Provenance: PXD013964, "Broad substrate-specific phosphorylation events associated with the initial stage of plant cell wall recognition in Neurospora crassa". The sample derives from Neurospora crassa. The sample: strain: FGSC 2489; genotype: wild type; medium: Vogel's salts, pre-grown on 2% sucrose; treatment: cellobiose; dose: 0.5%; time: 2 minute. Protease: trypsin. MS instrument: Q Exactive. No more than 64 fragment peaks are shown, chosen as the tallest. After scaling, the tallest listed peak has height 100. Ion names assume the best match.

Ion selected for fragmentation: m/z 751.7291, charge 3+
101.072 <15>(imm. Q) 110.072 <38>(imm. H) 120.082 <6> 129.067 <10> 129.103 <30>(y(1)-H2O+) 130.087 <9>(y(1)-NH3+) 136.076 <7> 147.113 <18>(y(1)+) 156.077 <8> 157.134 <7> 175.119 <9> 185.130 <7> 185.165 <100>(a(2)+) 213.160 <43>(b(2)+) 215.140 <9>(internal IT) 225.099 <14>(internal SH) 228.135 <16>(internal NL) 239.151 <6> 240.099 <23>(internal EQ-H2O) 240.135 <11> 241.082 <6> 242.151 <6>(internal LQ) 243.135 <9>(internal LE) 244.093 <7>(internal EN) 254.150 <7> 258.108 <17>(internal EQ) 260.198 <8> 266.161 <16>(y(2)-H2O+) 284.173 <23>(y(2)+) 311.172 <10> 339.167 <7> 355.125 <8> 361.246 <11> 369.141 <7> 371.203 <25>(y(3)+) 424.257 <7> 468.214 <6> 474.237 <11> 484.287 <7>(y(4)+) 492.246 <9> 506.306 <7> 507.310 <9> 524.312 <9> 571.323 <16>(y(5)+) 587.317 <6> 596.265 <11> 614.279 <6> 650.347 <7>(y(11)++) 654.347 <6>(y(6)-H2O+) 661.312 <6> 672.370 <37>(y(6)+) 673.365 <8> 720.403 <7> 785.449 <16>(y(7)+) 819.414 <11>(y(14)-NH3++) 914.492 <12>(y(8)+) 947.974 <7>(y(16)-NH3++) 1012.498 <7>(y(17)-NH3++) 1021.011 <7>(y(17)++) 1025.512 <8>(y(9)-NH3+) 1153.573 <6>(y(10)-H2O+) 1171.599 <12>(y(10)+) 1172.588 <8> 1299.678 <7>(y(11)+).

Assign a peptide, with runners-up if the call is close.
VLEQENLQKEQEITSLSHK
Reliability: confident